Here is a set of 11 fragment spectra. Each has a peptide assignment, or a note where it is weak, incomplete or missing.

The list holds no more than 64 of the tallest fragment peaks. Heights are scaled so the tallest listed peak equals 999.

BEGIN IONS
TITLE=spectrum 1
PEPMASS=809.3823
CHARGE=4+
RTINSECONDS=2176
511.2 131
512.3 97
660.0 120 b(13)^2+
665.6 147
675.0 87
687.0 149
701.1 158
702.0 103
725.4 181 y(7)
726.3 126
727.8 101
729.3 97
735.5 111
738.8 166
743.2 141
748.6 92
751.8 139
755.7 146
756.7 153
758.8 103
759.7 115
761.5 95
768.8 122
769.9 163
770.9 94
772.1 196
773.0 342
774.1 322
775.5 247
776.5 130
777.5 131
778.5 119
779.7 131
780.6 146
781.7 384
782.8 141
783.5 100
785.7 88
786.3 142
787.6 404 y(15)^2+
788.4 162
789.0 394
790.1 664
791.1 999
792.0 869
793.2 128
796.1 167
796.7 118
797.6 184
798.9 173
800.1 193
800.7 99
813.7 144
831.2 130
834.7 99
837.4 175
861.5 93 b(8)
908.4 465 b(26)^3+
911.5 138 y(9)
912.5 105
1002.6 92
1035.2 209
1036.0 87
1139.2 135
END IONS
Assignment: VTTRMGNTPDSASDNLGFRC[+57.0215]AADAGRPPGEL as its M+1 isotope
Probability: 85%
Mods: carbamidomethylation on C20; Cleavages seen: 6 of 30

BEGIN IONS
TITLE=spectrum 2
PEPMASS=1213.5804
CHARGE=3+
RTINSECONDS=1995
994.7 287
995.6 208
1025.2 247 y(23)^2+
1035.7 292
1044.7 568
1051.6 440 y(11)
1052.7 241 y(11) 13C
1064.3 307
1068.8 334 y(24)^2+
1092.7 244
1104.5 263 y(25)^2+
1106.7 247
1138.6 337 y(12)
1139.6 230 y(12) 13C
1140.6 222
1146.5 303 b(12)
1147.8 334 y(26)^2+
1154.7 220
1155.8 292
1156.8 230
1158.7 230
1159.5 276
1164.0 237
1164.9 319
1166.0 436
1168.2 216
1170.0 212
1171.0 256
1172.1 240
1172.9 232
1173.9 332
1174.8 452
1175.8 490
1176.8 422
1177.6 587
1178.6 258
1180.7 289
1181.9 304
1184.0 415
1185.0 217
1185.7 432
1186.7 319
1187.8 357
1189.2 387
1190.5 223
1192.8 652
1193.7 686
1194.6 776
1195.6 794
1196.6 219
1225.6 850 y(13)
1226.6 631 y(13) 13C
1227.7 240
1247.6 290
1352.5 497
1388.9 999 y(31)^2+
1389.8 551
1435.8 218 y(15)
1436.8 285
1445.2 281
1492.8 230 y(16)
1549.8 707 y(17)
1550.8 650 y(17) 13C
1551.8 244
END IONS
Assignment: TVLCGTCGQPADKASASGSGAQVGGPISSGSSASSVTVTR
Probability: 90%
Mods: none; Cleavages seen: 12 of 39

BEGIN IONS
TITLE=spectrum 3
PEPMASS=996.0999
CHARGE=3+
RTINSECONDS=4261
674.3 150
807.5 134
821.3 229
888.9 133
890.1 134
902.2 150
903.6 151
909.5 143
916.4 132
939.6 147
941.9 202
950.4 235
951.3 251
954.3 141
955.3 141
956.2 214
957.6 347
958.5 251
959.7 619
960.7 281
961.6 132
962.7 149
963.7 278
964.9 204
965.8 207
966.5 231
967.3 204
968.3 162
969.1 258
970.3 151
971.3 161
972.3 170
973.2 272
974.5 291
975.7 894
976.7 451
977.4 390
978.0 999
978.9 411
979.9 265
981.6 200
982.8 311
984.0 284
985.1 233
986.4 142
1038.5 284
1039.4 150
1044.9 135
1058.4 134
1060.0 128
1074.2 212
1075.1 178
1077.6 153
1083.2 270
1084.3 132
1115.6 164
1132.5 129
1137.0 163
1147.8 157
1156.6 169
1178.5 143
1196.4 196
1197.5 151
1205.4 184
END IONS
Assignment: unassigned

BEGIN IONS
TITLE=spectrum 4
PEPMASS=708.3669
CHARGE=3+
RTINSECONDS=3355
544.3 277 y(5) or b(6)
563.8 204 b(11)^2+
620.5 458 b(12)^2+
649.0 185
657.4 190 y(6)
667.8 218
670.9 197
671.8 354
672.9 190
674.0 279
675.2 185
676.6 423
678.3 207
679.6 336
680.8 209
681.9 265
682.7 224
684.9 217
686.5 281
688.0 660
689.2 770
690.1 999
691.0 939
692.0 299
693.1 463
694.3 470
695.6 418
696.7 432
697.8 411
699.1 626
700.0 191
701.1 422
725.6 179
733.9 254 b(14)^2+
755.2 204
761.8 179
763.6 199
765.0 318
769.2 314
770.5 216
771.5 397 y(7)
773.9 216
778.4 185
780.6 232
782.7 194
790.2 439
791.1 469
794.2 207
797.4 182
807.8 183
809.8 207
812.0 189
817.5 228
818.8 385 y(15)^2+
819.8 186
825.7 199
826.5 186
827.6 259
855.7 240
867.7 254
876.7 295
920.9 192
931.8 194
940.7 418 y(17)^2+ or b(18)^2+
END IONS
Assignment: N[+0.9840]GAGWGPEREAIINLATQPK
Probability: 85%
Mods: deamidation on N1; Cleavages seen: 5 of 19

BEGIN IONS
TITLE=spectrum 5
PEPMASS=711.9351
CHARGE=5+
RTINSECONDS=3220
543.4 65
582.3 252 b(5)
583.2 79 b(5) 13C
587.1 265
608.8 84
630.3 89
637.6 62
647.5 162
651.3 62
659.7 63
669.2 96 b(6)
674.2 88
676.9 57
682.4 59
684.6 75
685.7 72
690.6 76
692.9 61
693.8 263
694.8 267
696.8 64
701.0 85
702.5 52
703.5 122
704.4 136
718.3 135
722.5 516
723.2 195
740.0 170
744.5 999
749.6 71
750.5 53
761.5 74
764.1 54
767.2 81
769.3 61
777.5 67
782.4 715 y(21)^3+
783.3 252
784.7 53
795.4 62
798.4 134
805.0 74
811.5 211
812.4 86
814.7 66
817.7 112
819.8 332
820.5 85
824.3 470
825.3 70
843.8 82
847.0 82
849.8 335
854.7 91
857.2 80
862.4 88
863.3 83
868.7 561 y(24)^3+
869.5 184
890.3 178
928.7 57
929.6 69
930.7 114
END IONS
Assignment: MMYGVSPWGDSPIDFEDSAHVPC[+57.0215]PRGHVIAAR as its M+1 isotope
Probability: 60%

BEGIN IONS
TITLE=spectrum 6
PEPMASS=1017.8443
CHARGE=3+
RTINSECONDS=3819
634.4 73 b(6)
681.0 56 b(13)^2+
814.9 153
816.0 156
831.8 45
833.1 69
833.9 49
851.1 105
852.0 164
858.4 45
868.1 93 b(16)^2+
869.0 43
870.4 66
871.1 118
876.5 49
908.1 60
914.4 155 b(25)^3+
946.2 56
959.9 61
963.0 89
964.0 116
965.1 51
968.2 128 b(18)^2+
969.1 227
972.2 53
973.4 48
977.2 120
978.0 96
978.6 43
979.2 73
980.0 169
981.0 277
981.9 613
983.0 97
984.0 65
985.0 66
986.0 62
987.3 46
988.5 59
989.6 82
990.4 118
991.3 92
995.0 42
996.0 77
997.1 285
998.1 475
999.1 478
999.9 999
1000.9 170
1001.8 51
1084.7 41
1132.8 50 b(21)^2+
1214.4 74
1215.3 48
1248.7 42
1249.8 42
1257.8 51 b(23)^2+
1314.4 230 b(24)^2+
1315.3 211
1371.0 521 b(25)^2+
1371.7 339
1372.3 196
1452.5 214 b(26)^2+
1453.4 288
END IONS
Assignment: RGPLPIPKSSPDDPNYSLVDDYSLLYQ as its M+2 isotope
Probability: 75%

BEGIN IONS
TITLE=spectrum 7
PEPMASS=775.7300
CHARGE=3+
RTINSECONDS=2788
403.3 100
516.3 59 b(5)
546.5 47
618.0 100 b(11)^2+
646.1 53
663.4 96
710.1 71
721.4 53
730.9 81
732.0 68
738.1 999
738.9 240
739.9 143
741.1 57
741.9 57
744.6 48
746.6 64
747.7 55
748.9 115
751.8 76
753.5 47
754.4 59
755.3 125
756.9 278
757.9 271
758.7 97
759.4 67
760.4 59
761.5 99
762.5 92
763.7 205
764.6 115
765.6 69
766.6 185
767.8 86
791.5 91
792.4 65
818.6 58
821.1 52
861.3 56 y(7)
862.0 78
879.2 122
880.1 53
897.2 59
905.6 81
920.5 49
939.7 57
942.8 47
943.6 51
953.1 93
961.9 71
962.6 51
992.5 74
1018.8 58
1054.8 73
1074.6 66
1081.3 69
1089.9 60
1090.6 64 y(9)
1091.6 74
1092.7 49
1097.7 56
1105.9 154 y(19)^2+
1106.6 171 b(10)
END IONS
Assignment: NSAKDC[+57.0215]YPAVQKTTLVIMER as its M+1 isotope
Probability: 65%

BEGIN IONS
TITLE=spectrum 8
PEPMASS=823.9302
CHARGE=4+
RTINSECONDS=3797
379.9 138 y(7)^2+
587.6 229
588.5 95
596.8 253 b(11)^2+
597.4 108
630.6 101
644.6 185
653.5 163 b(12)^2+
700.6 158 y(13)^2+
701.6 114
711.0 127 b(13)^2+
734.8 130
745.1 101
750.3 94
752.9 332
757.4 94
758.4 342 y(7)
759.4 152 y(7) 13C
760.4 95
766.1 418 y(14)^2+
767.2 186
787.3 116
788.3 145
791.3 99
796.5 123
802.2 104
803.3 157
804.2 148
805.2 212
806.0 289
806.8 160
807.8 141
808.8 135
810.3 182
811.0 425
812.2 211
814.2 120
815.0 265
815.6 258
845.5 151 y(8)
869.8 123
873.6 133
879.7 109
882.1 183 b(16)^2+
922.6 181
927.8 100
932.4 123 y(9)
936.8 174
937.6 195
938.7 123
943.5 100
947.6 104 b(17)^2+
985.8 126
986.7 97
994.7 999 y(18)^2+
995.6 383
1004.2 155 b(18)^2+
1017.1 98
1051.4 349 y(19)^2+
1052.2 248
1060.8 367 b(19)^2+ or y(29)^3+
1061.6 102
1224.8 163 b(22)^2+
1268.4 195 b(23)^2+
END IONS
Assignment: IITHPN[-17.0265]FNGNTLDNDIMLIKLSSPATLNSR
Probability: 30%
Other contenders: IITHPNFN[-17.0265]GNTLDNDIMLIKLSSPATLNSR [25%]; IITHPNFNGN[-17.0265]TLDNDIMLIKLSSPATLNSR [15%]

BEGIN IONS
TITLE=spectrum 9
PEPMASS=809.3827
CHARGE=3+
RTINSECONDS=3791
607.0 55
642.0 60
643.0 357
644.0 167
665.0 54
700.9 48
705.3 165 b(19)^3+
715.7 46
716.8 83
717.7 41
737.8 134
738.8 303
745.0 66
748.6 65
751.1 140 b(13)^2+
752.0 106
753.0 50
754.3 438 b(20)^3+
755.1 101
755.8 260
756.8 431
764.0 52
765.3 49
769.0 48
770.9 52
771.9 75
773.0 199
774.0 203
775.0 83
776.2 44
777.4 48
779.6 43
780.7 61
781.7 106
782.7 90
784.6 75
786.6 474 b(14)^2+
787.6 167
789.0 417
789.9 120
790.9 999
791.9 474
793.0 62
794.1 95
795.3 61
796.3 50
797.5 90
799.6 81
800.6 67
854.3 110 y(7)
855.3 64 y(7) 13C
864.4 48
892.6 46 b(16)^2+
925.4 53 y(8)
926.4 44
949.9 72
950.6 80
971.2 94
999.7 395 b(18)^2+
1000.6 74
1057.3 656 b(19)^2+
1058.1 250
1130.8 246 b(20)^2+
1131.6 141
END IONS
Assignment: GDPRAIVEYRDLDAPDDVDFF as its M+1 isotope
Probability: 75%

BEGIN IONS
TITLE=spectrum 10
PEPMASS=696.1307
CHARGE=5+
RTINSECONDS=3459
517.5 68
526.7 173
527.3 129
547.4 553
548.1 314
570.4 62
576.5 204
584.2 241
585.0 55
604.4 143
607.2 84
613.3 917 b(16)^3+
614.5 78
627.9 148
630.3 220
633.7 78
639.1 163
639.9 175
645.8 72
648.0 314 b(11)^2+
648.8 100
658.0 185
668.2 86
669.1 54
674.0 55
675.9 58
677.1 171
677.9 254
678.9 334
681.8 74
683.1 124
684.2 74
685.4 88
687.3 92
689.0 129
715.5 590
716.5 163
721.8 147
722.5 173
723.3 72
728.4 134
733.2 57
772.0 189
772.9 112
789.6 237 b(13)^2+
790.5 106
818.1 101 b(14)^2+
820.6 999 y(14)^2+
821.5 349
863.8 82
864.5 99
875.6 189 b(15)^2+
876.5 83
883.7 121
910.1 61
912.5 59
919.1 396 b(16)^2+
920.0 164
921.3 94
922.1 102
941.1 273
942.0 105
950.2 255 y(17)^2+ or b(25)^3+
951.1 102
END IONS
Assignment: IKDIRMMYGVSPWGDSPIDFEDSAHVPC[+57.0215]PR as its M+1 isotope
Probability: 90%
Mods: carbamidomethylation on C28; Cleavages seen: 5 of 29

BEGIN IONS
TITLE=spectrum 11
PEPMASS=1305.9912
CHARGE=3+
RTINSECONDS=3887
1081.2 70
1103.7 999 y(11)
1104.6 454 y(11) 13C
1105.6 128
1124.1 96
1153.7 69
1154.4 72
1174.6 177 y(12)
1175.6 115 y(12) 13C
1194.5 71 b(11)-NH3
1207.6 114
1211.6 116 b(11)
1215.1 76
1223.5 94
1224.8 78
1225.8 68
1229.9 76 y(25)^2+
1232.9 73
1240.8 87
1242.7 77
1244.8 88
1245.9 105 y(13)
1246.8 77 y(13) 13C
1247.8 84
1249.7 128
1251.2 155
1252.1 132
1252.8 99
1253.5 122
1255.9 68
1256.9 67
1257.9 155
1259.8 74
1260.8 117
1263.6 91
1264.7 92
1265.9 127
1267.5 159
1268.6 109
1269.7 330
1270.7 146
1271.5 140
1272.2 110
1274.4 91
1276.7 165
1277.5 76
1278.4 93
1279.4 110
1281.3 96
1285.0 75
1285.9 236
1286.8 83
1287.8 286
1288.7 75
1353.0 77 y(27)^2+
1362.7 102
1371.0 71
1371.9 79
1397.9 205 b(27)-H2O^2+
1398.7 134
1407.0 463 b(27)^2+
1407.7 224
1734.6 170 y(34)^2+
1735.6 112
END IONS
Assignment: QAFTPSSTMMEVFLQEKSPAVATSTAAPPPPSSPLPSK as its M+1 isotope
Probability: 60%

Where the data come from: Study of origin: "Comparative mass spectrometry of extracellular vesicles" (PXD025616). Organisms in this study: Homo sapiens and Mus musculus. Enzyme: trypsin. MS instrument: Orbitrap Fusion Lumos | fragmentation: CID. MS2 resolution: low (0.5 m/z tolerance).